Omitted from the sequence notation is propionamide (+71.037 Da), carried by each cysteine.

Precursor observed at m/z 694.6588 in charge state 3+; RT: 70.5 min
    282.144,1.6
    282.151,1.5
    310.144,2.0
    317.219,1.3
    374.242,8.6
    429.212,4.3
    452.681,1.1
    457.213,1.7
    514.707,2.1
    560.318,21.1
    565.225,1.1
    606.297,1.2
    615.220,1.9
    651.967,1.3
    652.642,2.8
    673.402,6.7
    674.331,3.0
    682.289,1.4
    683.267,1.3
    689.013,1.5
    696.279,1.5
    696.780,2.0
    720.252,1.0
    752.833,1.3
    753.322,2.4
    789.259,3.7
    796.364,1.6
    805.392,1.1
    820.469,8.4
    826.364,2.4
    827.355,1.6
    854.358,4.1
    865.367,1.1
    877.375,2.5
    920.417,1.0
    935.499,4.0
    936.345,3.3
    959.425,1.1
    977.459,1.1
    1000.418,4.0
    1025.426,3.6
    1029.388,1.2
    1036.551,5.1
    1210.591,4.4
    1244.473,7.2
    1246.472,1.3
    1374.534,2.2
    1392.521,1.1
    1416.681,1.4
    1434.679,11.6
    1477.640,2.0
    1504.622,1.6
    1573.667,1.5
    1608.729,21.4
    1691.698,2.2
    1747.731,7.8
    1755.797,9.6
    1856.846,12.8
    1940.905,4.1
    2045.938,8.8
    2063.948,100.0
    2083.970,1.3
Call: QPTFCSHCTDFIWGIGK, probability 99%
Modified residues: only the fixed ones
Formula: C94H136N24O26S2
Calculated mass: 2080.9499 Da
Precursor mass error: +2.2 ppm
Intensity explained: 50%
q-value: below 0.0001
Source protein: Protein kinase C gamma type (PRKCG, P05129)
Taxon: Homo sapiens
Observed mass: 2080.955 Da
Residues the ladder does not order: I15-K17
Annotation:
317.219 → y3
374.242 → y4
560.318 → y5
673.402 → y6
820.469 → y7
935.499 → y8
1036.551 → y9
1210.591 → y10
674.331 → y11++
1434.679 → y12
1608.729 → y13
1755.797 → y14
1856.846 → y15
977.459 → y16++
651.967 → y16+++
1416.681 → y12-H2O
796.364 → y13-NH3++
920.417 → y15-NH3++
310.144 → b3-NH3
457.213 → b4-NH3
854.358 → b7-H2O
1029.388 → b8-NH3
514.707 → b8-H2O++
565.225 → b9-H2O++
1244.473 → b10-H2O
1392.521 → b11-NH3
696.279 → b11-H2O++
696.780 → b11-NH3++
1504.622 → b12-H2O
753.322 → b12-NH3++
1691.698 → b13-NH3
1747.731 → b14-H2O
959.425 → b16-H2O++

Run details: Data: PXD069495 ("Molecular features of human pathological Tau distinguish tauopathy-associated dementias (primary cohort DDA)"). The sample was prepared from Homo sapiens. Conditions of this sample: material: cerebral cortex; clinical group: chronic traumatic encephalopathy; extract: sarkosyl-insoluble fraction. Proteolysis: trypsin. Instrument: timsTOF Pro.